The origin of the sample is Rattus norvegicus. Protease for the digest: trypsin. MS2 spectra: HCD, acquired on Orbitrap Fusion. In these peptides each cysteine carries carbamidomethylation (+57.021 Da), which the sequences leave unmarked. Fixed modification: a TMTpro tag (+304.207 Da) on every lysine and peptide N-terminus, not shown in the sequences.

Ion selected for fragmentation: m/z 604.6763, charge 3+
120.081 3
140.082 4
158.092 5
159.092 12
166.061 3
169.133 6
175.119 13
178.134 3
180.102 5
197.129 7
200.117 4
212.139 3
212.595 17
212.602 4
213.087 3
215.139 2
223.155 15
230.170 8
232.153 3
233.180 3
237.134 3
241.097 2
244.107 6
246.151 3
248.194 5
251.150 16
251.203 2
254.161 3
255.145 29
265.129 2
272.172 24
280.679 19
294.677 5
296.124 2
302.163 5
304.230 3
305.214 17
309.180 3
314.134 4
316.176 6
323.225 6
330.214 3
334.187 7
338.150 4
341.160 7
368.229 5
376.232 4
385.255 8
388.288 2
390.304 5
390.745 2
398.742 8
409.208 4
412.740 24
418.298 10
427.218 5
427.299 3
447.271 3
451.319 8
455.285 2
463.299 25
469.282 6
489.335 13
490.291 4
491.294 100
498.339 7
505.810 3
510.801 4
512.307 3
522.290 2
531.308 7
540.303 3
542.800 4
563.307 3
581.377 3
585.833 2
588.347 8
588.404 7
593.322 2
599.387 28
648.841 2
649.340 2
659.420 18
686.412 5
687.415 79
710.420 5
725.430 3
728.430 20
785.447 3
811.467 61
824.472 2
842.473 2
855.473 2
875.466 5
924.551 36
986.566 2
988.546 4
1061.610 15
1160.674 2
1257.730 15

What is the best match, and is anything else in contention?
- WPVHLM[Oxidation]ETLLPR 99%

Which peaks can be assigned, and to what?
491.294 b1
687.415 b3
811.467 y7-CH4SO
924.551 y8-CH4SO
255.145 y2-NH3
599.387 y5
463.299 a1
272.172 y2
412.740 b4++
728.430 y6
659.420 a3
305.214 cleaved tag
251.150 internal HL
223.155 internal HL-CO
1257.730 y11-CH4SO
1061.610 y9-CH4SO
175.119 y1
159.092 imm. W
588.347 b2
385.255 y3
498.339 y4
334.187 internal PVH
531.308 y9-CH4SO++
197.129 internal PV
469.282 b5++
169.133 internal PV-CO
368.229 y3-NH3
875.466 y7
158.092 y1-NH3
710.420 y6-H2O
988.546 y8
542.800 b6++
563.307 y9++
447.271 internal PVHL
237.134 internal VH
254.161 y2-H2O
581.377 y5-H2O
824.472 b4
1160.674 y10-CH4SO
649.340 b8-H2O++ M+1
648.841 b8-H2O++
215.139 internal TL